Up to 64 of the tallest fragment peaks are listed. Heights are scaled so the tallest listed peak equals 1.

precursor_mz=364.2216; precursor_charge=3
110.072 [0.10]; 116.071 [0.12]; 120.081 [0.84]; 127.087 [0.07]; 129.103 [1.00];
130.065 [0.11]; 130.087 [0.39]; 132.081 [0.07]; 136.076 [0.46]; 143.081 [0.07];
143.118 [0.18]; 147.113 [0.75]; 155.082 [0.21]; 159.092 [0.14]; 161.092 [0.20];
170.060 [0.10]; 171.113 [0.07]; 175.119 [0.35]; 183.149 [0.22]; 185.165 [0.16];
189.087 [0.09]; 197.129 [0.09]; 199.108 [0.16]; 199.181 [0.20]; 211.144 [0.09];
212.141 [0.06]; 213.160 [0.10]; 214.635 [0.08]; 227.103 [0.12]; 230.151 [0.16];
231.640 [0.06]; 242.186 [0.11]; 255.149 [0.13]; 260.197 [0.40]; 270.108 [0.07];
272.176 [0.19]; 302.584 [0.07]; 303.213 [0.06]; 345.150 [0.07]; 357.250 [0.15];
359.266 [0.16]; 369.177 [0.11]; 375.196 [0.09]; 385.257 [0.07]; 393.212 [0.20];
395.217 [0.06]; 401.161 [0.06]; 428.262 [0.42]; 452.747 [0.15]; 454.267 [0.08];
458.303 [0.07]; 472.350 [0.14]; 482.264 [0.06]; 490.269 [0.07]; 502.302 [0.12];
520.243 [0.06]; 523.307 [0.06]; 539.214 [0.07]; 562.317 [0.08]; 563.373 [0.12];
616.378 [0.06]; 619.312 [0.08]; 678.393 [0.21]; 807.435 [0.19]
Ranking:
1) TKYPELVLK: 0.99
Modifications: none
Formula: C52H87N11O14
Calculated mass: 1089.6434 Da
Mass error: -0.4 ppm
Matched intensity: 36%
Backbone bonds with an ion: 7 of 8
Precursor neutral mass: 1089.643 Da
Stretches of unproven order: T1-K2
Fragment annotation:
110.072 [0.10] <unknown>; 116.071 [0.12] <unknown>; 120.081 [0.84] <unknown>; 127.087 [0.07] <unknown>; 129.103 [1.00] <y1-H2O>;
130.065 [0.11] <unknown>; 130.087 [0.39] <y1-NH3>; 132.081 [0.07] <unknown>; 136.076 [0.46] <Imm-Y>; 143.081 [0.07] <unknown>;
143.118 [0.18] <unknown>; 147.113 [0.75] <y1>; 155.082 [0.21] <unknown>; 159.092 [0.14] <unknown>; 161.092 [0.20] <unknown>;
170.060 [0.10] <unknown>; 171.113 [0.07] <unknown>; 175.119 [0.35] <unknown>; 183.149 [0.22] <unknown>; 185.165 [0.16] <unknown>;
189.087 [0.09] <unknown>; 197.129 [0.09] <unknown>; 199.108 [0.16] <unknown>; 199.181 [0.20] <unknown>; 211.144 [0.09] <unknown>;
212.141 [0.06] <b2-H2O>; 213.160 [0.10] <unknown>; 214.635 [0.08] <unknown>; 227.103 [0.12] <unknown>; 230.151 [0.16] <b2>;
231.640 [0.06] <unknown>; 242.186 [0.11] <y2-H2O>; 255.149 [0.13] <unknown>; 260.197 [0.40] <y2>; 270.108 [0.07] <unknown>;
272.176 [0.19] <unknown>; 302.584 [0.07] <unknown>; 303.213 [0.06] <unknown>; 345.150 [0.07] <unknown>; 357.250 [0.15] <unknown>;
359.266 [0.16] <y3>; 369.177 [0.11] <unknown>; 375.196 [0.09] <unknown>; 385.257 [0.07] <unknown>; 393.212 [0.20] <b3>;
395.217 [0.06] <unknown>; 401.161 [0.06] <unknown>; 428.262 [0.42] <unknown>; 452.747 [0.15] <unknown>; 454.267 [0.08] <unknown>;
458.303 [0.07] <unknown>; 472.350 [0.14] <y4>; 482.264 [0.06] <unknown>; 490.269 [0.07] <b4>; 502.302 [0.12] <unknown>;
520.243 [0.06] <unknown>; 523.307 [0.06] <unknown>; 539.214 [0.07] <unknown>; 562.317 [0.08] <unknown>; 563.373 [0.12] <unknown>;
616.378 [0.06] <unknown>; 619.312 [0.08] <b5>; 678.393 [0.21] <unknown>; 807.435 [0.19] <unknown>

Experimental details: Derived from Tenebrio molitor. The digesting enzyme was trypsin. For these measurements the instrument was Q Exactive HF and fragmentation was done by HCD.